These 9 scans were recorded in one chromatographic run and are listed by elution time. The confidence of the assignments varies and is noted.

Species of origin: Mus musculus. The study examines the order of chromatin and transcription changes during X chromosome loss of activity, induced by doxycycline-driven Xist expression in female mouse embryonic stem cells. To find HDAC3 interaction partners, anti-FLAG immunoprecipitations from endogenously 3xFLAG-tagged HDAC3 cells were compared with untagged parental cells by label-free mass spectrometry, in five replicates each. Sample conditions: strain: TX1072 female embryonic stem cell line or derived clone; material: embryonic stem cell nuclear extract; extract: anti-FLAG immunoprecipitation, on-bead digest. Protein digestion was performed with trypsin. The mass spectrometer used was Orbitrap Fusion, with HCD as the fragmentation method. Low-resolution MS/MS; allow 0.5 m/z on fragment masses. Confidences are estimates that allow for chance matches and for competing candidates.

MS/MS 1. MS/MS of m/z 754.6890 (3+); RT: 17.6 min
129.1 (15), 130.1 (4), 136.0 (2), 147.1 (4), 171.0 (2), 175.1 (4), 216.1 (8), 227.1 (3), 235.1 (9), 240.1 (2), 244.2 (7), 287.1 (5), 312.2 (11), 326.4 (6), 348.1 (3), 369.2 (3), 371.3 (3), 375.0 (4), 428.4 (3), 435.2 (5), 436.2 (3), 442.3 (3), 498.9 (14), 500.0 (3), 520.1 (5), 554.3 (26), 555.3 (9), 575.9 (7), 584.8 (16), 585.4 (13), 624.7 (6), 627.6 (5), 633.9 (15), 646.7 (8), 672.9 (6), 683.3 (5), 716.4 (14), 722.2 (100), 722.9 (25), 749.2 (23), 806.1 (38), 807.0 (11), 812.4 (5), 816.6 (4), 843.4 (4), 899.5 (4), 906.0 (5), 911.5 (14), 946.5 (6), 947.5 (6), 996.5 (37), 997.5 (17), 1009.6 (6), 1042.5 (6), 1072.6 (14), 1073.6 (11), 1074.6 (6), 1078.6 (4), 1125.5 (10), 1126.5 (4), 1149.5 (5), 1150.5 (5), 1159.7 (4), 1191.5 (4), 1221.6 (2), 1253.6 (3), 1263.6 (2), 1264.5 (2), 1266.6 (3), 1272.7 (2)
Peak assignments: 175.1: y1 +R | 371.3: y6 2+ | 812.4: y7 +A | 899.5: y8 +S | 996.5: y9 +P | 498.9: y9 2+ | 1125.5: y10 +E | 1253.6: y11 +K | 806.1: y14 2+ +PPY | 1009.6: b8 | 1266.6: b10 +KE | 326.4: b6-H3PO4 2+ | 375.0: b7-H3PO4 2+ | 911.5: b8-H3PO4 | 584.8: b10-H3PO4 2+ | 129.1: a1 | 554.3: b5-H3PO4 or y10-H2O 2+ | 722.2: p-H3PO4 3+ | 136.0: imm(Y) | 997.5: y9 isotope | 1126.5: y10 isotope
Interpretation: RQSIS[Phospho]PPYKEPSAYQSSTR
Match probability: 0.50
Alternatives: RQS[Phospho]ISPPYKEPSAYQSSTR - 0.45
The doubt is over which residue is modified.
Taxon: Mus musculus
Neutral mass: 2261.045 Da

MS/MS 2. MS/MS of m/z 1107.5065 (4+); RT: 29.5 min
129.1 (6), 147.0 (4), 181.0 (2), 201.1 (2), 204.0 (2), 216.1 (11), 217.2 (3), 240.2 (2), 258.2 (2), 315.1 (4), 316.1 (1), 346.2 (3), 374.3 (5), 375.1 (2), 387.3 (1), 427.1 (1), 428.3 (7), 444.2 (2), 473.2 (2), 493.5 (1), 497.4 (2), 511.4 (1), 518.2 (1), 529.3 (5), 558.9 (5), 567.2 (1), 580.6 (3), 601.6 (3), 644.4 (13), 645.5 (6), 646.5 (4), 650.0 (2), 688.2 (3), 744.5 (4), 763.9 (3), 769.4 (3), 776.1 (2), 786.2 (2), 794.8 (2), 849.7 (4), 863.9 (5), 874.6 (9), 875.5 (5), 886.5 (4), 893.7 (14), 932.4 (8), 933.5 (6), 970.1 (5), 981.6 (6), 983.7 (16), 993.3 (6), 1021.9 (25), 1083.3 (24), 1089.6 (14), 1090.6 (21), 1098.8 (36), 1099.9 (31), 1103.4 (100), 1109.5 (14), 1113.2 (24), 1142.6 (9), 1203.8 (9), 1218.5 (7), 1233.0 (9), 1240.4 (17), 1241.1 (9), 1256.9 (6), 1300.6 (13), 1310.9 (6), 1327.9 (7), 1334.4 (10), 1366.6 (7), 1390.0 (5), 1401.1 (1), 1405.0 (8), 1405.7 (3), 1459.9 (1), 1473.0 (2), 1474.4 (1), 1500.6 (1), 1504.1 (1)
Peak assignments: 147.0: y1 +K | 428.3: y4 +PAL | 529.3: y5 +T | 644.4: y6 +D | 932.4: y9 +NSS | 1090.6: y11 +SA | 1218.5: y12 +Q | 1083.3: y20 2+ | 1240.4: y23 2+ +PES | 216.1: b2 +SQ | 315.1: b3 +V | 444.2: b4 +E | 874.6: b8 | 688.2: b12 2+ | 983.7: b26 3+ | 1113.2: b29 3+ +LFQ | 1203.8: b32 3+ +SAN | 1233.0: b33 3+ +S | 129.1: y1-H2O | 1142.6: b10-NH3 | 645.5: y6 isotope | 875.5: b8 isotope | 933.5: y9 isotope
Interpretation: SQVEDAEDREDTVSEEKPESHNHGQNLFQSANSSDTPALK at M+1
Match probability: 0.95
Theoretical neutral mass: 4424.9865 Da
Backbone bonds with an ion: 17 of 39
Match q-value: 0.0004
Taxon: Mus musculus
Neutral mass: 4425.997 Da (M+1 peak)

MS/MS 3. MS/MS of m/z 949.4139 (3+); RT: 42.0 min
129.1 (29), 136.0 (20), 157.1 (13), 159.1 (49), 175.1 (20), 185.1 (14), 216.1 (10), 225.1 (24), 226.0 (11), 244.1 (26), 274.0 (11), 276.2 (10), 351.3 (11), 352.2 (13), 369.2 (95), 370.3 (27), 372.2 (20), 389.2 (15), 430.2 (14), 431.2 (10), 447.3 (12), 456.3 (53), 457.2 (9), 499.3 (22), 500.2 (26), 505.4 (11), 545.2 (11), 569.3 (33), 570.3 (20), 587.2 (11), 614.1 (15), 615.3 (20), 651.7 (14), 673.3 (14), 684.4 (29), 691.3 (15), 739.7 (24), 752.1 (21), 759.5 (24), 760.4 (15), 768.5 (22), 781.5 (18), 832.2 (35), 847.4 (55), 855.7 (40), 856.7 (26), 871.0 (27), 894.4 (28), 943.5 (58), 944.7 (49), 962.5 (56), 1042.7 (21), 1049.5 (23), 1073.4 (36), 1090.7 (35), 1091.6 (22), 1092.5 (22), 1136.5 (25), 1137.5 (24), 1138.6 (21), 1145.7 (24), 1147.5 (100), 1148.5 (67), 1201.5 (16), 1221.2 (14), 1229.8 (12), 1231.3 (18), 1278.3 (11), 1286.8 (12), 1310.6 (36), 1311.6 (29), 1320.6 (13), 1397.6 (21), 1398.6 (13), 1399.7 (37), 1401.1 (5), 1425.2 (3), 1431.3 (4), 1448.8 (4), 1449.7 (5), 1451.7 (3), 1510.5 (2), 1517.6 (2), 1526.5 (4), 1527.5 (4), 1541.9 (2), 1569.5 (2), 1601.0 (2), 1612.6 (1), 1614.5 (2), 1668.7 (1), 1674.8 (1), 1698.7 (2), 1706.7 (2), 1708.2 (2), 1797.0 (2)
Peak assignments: 175.1: y1 +R | 369.2: y3 +PP | 185.1: y3 2+ | 456.3: y4 +S | 569.3: y5 +L | 684.4: y6 +D | 847.4: y7 +Y | 962.5: y8 +D | 1090.7: y9 +Q | 1147.5: y10 +G | 1310.6: y11 +Y | 1397.6: y12 +S | 855.7: y16 2+ | 1797.0: y17 +S | 1286.8: y24 2+ | 274.0: b2 +WS | 389.2: b3 +D | 691.3: b6 +SSK | 1049.5: b9 +QDD | 1136.5: b10 +S | 1320.6: b12 +PS | 1448.8: b14 +GA | 768.5: b15 2+ +S | 1698.7: b16 +Y | 157.1: y1-H2O | 351.3: y3-H2O | 352.2: y3-NH3 | 1451.7: y13-NH3 | 545.2: b5-H2O | 673.3: b6-H2O | 759.5: b15-H2O 2+ | 136.0: imm(Y) | 159.1: imm(W) | 370.3: y3 isotope | 457.2: y4 isotope | 1091.6: y9 isotope | 1148.5: y10 isotope | 1311.6: y11 isotope | 1398.6: y12 isotope | 1449.7: b14 isotope
Interpretation: WSDSSKQDDSPSGASYGQDYDLSPPR at M+1
Match probability: 0.99
Theoretical neutral mass: 2844.2111 Da
Backbone bonds with an ion: 17 of 25
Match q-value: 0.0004
Taxon: Mus musculus
Neutral mass: 2845.220 Da (M+1 peak)

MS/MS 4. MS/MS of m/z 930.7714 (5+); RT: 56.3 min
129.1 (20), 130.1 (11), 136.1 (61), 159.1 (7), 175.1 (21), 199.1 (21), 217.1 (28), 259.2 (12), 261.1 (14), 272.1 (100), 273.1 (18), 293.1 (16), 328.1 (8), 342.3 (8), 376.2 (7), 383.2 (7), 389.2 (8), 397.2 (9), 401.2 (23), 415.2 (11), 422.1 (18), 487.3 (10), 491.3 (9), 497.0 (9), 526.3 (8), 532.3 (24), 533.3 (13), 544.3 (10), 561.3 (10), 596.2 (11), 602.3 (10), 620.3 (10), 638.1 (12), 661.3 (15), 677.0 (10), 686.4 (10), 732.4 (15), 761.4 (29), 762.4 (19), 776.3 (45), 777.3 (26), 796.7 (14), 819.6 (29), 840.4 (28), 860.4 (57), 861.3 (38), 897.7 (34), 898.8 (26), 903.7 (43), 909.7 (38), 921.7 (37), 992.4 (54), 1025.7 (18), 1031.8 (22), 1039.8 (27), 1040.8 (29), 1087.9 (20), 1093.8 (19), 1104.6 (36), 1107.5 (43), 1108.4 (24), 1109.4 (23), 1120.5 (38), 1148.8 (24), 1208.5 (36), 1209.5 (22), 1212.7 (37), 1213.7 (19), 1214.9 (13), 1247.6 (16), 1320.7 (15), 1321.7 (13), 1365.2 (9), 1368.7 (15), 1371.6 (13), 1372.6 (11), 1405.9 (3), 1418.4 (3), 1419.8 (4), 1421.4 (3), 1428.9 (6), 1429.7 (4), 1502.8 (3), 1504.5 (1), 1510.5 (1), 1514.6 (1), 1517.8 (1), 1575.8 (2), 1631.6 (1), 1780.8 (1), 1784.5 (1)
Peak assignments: 175.1: y1 +R | 272.1: y2 +P | 401.2: y3 +E | 532.3: y4 +M | 661.3: y5 +E | 776.3: y6 +D | 992.4: y8 +SE | 497.0: y8 2+ | 1107.5: y9 +D | 1208.5: y10 +T | 1371.6: y11 +Y | 686.4: y11 2+ | 761.4: b6 | 860.4: b7 +V | 1120.5: b9 +ME | 732.4: b12 2+ +VED | 1104.6: b19 2+ | 1212.7: b21 2+ +SE | 1320.7: b23 2+ +SE | 909.7: b24 3+ +S | 1428.9: b25 2+ +E | 383.2: y3-H2O | 1419.8: b25-H2O 2+ | 136.1: imm(Y) | 762.4: b6 isotope | 777.3: y6 isotope | 861.3: b7 isotope | 1108.4: y9 isotope | 1209.5: y10 isotope | 1372.6: y11 isotope
Interpretation: KNEEMEVMEVEDEGRSGEESESESEYEEYTDSEDEMEPR at M+2
Match probability: 0.99
Theoretical neutral mass: 4646.8014 Da
Backbone bonds with an ion: 19 of 38
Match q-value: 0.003
Taxon: Mus musculus
Neutral mass: 4648.821 Da (M+2 peak)

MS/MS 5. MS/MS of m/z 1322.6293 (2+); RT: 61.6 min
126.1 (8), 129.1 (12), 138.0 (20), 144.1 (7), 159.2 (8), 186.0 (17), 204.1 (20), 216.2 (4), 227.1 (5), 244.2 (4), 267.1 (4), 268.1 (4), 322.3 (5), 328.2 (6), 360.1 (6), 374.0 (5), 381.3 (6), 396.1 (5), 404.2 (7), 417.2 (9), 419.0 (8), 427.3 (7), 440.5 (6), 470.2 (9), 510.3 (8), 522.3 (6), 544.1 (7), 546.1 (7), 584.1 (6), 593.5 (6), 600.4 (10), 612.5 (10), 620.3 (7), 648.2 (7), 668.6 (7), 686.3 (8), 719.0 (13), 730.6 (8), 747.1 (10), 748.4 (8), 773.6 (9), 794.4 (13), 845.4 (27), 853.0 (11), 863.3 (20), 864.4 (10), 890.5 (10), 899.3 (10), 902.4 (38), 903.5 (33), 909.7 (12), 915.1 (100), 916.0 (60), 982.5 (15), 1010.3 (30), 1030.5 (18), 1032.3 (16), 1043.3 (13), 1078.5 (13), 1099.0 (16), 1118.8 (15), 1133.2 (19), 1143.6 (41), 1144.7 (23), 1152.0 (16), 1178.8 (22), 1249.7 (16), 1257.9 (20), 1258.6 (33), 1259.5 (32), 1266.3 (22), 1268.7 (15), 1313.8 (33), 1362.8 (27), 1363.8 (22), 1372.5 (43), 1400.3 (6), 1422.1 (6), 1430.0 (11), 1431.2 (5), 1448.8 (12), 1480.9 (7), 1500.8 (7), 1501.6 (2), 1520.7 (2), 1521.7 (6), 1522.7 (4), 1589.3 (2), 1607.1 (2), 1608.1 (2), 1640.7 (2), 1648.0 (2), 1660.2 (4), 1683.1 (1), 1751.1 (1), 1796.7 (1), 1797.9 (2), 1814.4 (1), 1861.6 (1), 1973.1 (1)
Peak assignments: 381.3: y3 +FSK | 510.3: y4 +E | 845.4: y7 +PTH | 902.4: y8 +G | 1030.5: y9 +K | 1143.6: y10 +I | 1258.6: y11 +D | 1520.7: y13 +YV | 1178.8: y20 2+ | 863.3: b8 | 1010.3: b9 +F | 1500.8: b13 | 129.1: y1-H2O | 216.2: y2-H2O | 982.5: a9 | 748.4: y6 or b7 | 864.4: b8 isotope | 1144.7: y10 isotope | 1259.5: y11 isotope | 1501.6: b13 isotope
Interpretation: LSSSDEEDFLYVDIKGPTHEFSK at M+1
Match probability: 0.99
Theoretical neutral mass: 2642.2388 Da
Backbone bonds with an ion: 11 of 22
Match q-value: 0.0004
Taxon: Mus musculus
Neutral mass: 2643.244 Da (M+1 peak)

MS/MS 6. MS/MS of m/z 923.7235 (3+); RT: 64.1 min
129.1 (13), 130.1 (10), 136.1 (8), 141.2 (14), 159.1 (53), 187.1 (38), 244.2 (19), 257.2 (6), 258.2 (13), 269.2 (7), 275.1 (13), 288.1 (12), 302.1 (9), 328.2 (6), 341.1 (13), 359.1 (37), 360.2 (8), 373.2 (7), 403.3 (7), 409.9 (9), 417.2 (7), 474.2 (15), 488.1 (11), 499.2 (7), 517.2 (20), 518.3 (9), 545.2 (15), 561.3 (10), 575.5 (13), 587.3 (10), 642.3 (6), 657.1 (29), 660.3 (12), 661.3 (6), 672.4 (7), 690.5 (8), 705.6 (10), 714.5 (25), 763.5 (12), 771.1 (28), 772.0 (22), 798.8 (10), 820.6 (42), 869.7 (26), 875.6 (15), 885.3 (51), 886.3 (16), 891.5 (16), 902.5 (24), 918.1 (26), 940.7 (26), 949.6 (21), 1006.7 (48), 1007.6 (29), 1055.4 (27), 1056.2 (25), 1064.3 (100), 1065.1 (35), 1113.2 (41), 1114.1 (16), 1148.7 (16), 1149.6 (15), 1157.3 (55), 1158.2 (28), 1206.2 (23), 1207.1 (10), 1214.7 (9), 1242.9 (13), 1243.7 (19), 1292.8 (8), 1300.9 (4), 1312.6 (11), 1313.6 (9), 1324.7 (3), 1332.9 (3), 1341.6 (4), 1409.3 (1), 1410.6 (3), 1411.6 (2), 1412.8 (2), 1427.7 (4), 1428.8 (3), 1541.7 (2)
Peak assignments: 275.1: y2 +QK | 403.3: y3 +K | 474.2: y4 +A | 561.3: y5 +S | 690.5: y6 +E | 409.9: y7 2+ +K | 1410.6: y11 | 705.6: y11 2+ | 763.5: y12 2+ +D | 1055.4: y17 2+ | 1113.2: y18 2+ +D | 1206.2: y19 2+ +W | 187.1: b2 +AD | 244.2: b3 +G | 359.1: b4 +D | 545.2: b5 +W | 660.3: b6 +D | 1148.7: b19 2+ | 129.1: y1-H2O | 257.2: y2-H2O | 258.2: y2-NH3 | 672.4: y6-H2O | 575.5: y10-H3PO4 2+ | 657.1: y11-H3PO4 2+ | 1427.7: y12-H3PO4 | 714.5: y12-H3PO4 2+ | 771.1: y13-H3PO4 2+ | 1006.7: y17-H3PO4 2+ | 1064.3: y18-H3PO4 2+ | 1157.3: y19-H3PO4 2+ | 1214.7: y20-H3PO4 2+ | 1300.9: y22-H3PO4 2+ | 341.1: b4-H2O | 642.3: b6-H2O | 1341.6: b12-H2O | 885.3: b8-H2O or y15-H3PO4 2+ | 891.5: p-H3PO4 3+ | 918.1: p-H2O 3+ | 136.1: imm(Y) | 159.1: imm(W) | 360.2: b4 isotope | 661.3: b6 isotope | 1411.6: y11 isotope | 1428.8: y12-H3PO4 isotope
Interpretation: ADGDWDDQEVLDYFS[Phospho]DKESAKQK
Match probability: 0.95
Theoretical neutral mass: 2768.1491 Da
Precursor mass error: -0.1 ppm
Backbone bonds with an ion: 13 of 22
Taxon: Mus musculus
Neutral mass: 2768.149 Da

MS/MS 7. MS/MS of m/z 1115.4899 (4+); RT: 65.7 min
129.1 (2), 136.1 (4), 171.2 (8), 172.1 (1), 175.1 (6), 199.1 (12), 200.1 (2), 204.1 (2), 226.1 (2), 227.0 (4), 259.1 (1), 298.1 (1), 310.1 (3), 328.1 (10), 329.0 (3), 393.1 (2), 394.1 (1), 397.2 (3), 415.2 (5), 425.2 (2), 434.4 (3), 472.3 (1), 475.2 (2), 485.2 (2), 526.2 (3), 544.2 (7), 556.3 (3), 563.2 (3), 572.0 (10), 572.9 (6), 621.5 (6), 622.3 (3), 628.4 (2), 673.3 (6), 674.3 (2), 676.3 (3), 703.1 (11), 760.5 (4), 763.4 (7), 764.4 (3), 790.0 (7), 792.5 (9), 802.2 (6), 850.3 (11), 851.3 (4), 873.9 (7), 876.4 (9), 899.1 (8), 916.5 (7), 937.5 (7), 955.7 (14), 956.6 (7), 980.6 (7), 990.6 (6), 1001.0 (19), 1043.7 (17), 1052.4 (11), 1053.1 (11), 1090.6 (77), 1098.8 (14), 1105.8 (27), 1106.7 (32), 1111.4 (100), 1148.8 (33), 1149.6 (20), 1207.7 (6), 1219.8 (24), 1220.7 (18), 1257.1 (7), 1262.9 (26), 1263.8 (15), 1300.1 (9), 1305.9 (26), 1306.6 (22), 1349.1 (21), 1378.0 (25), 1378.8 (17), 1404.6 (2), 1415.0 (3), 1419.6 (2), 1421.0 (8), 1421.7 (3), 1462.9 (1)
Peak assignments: 175.1: y1 +R | 434.4: y3 +MK | 563.2: y4 +E | 676.3: y5 +L | 763.4: y6 +S | 876.4: y7 +L | 572.0: y9 2+ +HE | 621.5: y10 2+ +V | 1404.6: y11 +Y | 703.1: y11 2+ | 760.5: y12 2+ +D | 955.7: y15 2+ +INY | 1098.8: y18 2+ +NGD | 1257.1: y21 2+ +DSD | 1043.7: y26 3+ | 1105.8: y27 3+ +W | 1148.8: y28 3+ +E | 1219.8: y30 3+ +NV | 1262.9: y31 3+ +E | 1378.0: y34 3+ +SEE | 1421.0: y35 3+ +E | 199.1: b2 +TP | 328.1: b3 +E | 415.2: b4 +S | 544.2: b5 +E | 673.3: b6 +E | 802.2: b7 +E | 916.5: b8 +N | 310.1: b3-H2O | 397.2: b4-H2O | 526.2: b5-H2O | 171.2: a2 | 1305.9: y32 3+ or y22-H2O 2+ | 136.1: imm(Y) | 674.3: b6 isotope | 764.4: y6 isotope
Interpretation: TPESEEENVEWETNRDDSDNGDINYDYVHELSLEMKR at M+1
Match probability: 0.95
Theoretical neutral mass: 4456.9150 Da
Backbone bonds with an ion: 23 of 36
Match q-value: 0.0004
Taxon: Mus musculus
Neutral mass: 4457.930 Da (M+1 peak)

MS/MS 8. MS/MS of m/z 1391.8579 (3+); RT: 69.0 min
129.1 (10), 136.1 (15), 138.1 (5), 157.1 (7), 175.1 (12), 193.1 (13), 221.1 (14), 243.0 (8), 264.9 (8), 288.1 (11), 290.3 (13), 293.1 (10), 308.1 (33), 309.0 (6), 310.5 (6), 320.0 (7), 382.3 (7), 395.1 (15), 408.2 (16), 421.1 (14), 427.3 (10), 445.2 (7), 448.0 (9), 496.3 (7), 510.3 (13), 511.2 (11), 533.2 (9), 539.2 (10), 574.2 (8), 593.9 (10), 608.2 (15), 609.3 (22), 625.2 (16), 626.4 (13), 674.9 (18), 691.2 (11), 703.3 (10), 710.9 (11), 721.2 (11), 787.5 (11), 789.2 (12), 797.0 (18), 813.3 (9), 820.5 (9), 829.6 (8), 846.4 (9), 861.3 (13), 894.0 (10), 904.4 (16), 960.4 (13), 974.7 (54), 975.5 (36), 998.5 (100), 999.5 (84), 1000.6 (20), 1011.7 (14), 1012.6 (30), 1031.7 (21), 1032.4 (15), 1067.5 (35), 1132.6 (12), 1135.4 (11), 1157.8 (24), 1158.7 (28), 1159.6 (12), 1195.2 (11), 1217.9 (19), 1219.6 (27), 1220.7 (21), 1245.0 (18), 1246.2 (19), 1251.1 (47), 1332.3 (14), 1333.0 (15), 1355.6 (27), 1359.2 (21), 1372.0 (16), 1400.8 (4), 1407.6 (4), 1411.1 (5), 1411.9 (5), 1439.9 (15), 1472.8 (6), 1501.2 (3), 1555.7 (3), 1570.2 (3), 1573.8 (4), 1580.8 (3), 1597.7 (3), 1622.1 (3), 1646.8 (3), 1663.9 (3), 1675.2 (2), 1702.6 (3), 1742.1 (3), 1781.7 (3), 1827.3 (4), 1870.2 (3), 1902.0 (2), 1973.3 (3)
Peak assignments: 395.1: y3 +FTK | 510.3: y4 +D | 625.2: y5 +D | 1032.4: y8 +EDY | 609.3: y10 2+ +GK | 797.0: y13 2+ +EDM | 1157.8: y19 2+ | 1251.1: y21 2+ +GE | 1333.0: y22 2+ +Y | 974.7: y24 3+ +EQ | 221.1: b2 +GY | 308.1: b3 +S | 846.4: b7 | 1355.6: b22 2+ | 129.1: y1-H2O | 608.2: y5-NH3 | 1573.8: y26-H2O 2+ | 290.3: b3-H2O | 421.1: b4-H2O | 193.1: a2 | 574.2: a5 | 703.3: a6 | 674.9: y11 2+ or y17 3+ | 1011.7: y17 2+ or b16 2+ | 136.1: imm(Y)
Interpretation: GYSMYEDYENEQYGEYEGDEEEDMGKEDYDDFTK at M+1
Match probability: 0.90
Theoretical neutral mass: 4171.5419 Da
Backbone bonds with an ion: 14 of 33
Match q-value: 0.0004
Taxon: Mus musculus
Neutral mass: 4172.552 Da (M+1 peak)

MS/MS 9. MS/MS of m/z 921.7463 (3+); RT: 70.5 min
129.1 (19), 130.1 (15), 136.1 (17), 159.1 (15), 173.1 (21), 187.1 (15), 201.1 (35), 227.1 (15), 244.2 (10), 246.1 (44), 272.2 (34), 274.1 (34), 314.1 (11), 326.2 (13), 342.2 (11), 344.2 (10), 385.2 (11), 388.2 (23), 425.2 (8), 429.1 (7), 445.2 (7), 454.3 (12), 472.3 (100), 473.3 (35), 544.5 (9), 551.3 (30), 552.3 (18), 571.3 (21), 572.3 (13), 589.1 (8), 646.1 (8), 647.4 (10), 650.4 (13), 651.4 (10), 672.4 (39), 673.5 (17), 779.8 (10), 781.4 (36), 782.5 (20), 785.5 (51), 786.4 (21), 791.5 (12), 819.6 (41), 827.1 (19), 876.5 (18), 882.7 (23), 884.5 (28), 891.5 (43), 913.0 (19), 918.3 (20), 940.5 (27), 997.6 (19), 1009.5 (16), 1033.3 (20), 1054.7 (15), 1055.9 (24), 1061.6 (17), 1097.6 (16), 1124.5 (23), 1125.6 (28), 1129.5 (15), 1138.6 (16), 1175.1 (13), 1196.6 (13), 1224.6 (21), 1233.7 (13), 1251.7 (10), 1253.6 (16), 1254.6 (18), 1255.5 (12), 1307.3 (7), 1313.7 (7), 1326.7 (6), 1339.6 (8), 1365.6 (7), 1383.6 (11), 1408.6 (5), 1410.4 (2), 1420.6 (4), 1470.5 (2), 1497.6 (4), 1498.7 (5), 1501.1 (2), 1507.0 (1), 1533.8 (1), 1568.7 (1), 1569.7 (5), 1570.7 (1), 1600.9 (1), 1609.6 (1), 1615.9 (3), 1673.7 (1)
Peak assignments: 246.1: y2 +VK | 571.3: y5 +VPE | 672.4: y6 +T | 785.5: y7 +L | 884.5: y8 +V | 201.1: b2 +AE | 272.2: b3 +A | 385.2: b4 +L | 445.2: b8 2+ | 589.1: b11 2+ +GDD | 940.5: b17 2+ | 129.1: y1-H2O | 1326.7: y12-H2O | 1569.7: y14-H2O | 791.5: b8-H3PO4 | 425.2: b9-H3PO4 2+ | 1408.6: b14-H3PO4 | 827.1: b16-H3PO4 2+ | 891.5: b17-H3PO4 2+ | 173.1: a2 | 244.2: a3 | 918.3: a9 | 454.3: y4-H2O or b5-H2O | 472.3: y4 or b5 | 997.6: b19-H3PO4 2+ or y18-H2O 2+ | 673.5: y6 isotope | 786.4: y7 isotope | 1570.7: y14-H2O isotope
Interpretation: AEALSS[Phospho]LHGDDQDSEDEVLTVPEVK
Match probability: 0.45
Alternatives: AEALSSLHGDDQDS[Phospho]EDEVLTVPEVK - 0.30; AEALS[Phospho]SLHGDDQDSEDEVLTVPEVK - 0.15
The doubt is over which residue is modified.
Taxon: Mus musculus
Neutral mass: 2762.217 Da